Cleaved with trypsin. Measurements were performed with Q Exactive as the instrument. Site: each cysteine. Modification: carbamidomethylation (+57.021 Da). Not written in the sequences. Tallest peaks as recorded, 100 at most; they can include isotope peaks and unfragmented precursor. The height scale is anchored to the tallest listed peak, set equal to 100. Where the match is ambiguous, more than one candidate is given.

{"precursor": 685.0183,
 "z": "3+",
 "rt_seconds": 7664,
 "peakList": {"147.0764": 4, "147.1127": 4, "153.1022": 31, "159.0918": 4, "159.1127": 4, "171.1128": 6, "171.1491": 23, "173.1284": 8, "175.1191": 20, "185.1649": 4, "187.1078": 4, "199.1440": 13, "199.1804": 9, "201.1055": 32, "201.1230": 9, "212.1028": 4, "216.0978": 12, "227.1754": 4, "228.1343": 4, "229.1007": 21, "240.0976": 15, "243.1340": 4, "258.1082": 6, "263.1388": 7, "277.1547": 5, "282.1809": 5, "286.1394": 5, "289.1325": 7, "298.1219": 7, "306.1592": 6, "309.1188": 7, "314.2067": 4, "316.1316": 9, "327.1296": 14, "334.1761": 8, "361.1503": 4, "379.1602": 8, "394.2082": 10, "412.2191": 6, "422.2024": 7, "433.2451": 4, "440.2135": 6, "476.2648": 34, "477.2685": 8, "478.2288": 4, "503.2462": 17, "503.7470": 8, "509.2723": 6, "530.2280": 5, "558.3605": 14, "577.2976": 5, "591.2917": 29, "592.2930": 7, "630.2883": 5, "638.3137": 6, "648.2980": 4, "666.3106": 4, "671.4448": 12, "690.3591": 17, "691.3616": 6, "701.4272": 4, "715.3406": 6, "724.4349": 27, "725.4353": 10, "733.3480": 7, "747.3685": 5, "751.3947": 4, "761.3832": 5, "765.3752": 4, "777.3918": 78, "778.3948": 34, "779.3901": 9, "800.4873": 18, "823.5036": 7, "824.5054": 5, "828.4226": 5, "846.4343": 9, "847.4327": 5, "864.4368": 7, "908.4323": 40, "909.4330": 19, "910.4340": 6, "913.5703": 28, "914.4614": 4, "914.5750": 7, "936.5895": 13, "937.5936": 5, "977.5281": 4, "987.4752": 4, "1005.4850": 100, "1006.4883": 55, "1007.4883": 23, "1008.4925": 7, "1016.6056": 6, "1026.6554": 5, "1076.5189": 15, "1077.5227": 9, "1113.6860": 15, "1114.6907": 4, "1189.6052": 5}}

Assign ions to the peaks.
175.1191,y1 +R
306.1592,y2 +M
476.2648,y4 +AV
591.2917,y5 +D
690.3591,y6 +V
777.3918,y7 +S
908.4323,y8 +M
1005.4850,y9 +P
503.2462,y9²⁺
1076.5189,y10 +A
1189.6052,y11 +L
199.1440,b2 +VV
577.2976,b5 +SQY
977.5281,b9
289.1325,y2-NH3
987.4752,y9-H2O
733.3480,b7-H2O
846.4343,b8-H2O
171.1491,a2
159.1127,int(VS-CO)
171.1128,int(AV)
173.1284,int(SL-CO)
187.1078,int(VS)
199.1804,int(LL-CO)
201.1055,int(PM-CO)
201.1230,int(SL)
216.0978,int(SQ)
227.1754,int(LL)
229.1007,int(PM)
282.1809,int(LAP)
286.1394,int(VDA)
298.1219,int(PMS-H2O)
314.2067,int(SLL)
316.1316,int(PMS)
361.1503,int(SQY-H2O)
379.1602,int(SQY)
478.2288,int(VSQY)
530.2280,int(PMSVD)
477.2685,y4 isotope
503.7470,y9²⁺ isotope
592.2930,y5 isotope
691.3616,y6 isotope
778.3948,y7 isotope
847.4327,b8-H2O isotope
909.4330,y8 isotope
910.4340,y8 2nd isotope
1006.4883,y9 isotope
1007.4883,y9 2nd isotope
1008.4925,y9 3rd isotope
1077.5227,y10 isotope

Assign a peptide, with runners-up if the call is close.
VVSQYSSLLAPMSVDAVMR, confident, 99%

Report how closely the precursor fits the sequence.
The theoretical m/z is 685.0201, which gives an error of -2.6 ppm.

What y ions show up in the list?
y1, y2, y4, y5, y6, y7, y8, y9, y10 and y11.

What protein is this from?
T-complex protein 1 subunit delta (cct4, A0A8C4GZ95), residues 174 to 192.

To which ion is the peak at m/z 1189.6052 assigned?
It is y11 at m/z 1189.6052: the last 11 residues (LAPMSVDAVMR), charge 1+.